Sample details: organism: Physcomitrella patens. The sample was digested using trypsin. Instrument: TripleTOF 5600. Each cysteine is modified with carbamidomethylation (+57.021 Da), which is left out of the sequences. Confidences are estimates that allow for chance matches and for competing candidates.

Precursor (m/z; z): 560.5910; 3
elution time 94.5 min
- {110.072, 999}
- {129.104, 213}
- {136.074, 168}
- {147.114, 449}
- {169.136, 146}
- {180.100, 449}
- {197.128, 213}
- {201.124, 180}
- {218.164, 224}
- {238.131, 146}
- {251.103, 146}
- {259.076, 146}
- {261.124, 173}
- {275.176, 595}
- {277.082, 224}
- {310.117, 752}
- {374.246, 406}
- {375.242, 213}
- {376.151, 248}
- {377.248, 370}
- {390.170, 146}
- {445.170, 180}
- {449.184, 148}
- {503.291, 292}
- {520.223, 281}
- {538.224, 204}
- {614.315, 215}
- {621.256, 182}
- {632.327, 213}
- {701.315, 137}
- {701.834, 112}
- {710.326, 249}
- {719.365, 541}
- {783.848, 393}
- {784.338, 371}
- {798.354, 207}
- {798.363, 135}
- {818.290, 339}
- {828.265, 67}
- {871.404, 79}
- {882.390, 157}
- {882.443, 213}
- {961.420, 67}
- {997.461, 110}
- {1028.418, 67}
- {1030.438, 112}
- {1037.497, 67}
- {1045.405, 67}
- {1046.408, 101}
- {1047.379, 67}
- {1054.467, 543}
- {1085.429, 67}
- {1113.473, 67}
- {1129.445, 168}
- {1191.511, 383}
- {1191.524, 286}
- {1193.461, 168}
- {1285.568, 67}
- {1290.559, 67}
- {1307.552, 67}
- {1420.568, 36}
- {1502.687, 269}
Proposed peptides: {"LM(ox)EVHGDYSEEVGAK": "99%"}
PTMs: oxidation on M2
Formula: C71H110N18O27S
Intensity explained: 58%
Bond coverage: 13 of 14
Neutral mass: 1678.751 Da
Order taken from the database: G13-A14
Identified fragments: 110.072 imm. H, 129.104 y1-18, 136.074 imm. Y, 147.114 y1, 197.128 b2-64, 201.124 y2-17, 251.103 internal-YS, 261.124 b2, 275.176 y3, 310.117 internal-HGD, 374.246 y4, 390.170 b3, 503.291 y5, 614.315 y6-18, 632.327 y6, 701.315 y13-18^2, 710.326 y13^2, 719.365 y7, 783.848 y14^2, 798.354 b7, 882.443 y8, 961.420 b8, 997.461 y9, 1030.438 b9-18, 1054.467 y10, 1191.524 y11, 1502.687 y14-64